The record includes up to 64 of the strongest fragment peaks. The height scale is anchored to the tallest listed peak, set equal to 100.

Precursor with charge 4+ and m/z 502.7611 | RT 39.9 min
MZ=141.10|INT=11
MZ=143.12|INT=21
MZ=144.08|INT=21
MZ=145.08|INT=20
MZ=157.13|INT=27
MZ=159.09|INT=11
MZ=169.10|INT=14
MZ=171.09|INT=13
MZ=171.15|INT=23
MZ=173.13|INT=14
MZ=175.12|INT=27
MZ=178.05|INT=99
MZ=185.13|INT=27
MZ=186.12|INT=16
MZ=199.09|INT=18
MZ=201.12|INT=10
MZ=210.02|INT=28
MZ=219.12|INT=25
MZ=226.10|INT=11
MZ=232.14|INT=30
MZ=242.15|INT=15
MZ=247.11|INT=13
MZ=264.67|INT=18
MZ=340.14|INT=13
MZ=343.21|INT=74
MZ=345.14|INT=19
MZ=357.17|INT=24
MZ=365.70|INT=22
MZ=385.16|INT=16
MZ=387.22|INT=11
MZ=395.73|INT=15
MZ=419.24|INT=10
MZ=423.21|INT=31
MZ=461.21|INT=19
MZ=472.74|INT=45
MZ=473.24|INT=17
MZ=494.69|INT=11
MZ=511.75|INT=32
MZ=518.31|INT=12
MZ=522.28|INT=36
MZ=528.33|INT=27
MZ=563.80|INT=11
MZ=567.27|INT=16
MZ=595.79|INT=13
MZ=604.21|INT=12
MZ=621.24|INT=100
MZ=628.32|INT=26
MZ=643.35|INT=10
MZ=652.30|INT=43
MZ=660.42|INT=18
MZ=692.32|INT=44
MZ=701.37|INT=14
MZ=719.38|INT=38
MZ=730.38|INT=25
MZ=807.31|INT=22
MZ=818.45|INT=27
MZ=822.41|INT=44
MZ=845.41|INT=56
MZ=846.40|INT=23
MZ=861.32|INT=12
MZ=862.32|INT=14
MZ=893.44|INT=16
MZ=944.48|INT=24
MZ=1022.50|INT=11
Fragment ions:
141.10: a2
169.10: b2
175.12: y1
264.67: y5^2
343.21: y3
365.70: y7^2
419.24: b4
423.21: y8^2
461.21: M[+15.9949]VVD internal
472.74: y9^2
518.31: b5
522.28: y10^2
528.33: y5
563.80: y11-CH4SO^2
595.79: y11^2
643.35: y6
701.37: b7-H2O
719.38: b7
730.38: y7
818.45: b8
845.41: y8
944.48: y9
Peptide: APIHVSNVM[+15.9949]VVDSDGKPAR
ID confidence: confident, 99%
Modifications: oxidation on M9; Molecular formula: C85H142N26O28S; Theoretical neutral mass: 2007.0208 Da; Mass error: -2.7 ppm; Intensity explained: 36%; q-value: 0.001; From protein: Large ribosomal subunit protein uL24 (rplX, A0A9R0U661); Location: 64-82; Measured neutral mass: 2007.015 Da; Specificity: one end was not made by the enzyme

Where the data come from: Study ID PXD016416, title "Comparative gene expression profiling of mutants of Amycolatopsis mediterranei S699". Organism(s): Amycolatopsis mediterranei S699. Proteins were subjected to digestion with trypsin. Instrument used: Q Exactive.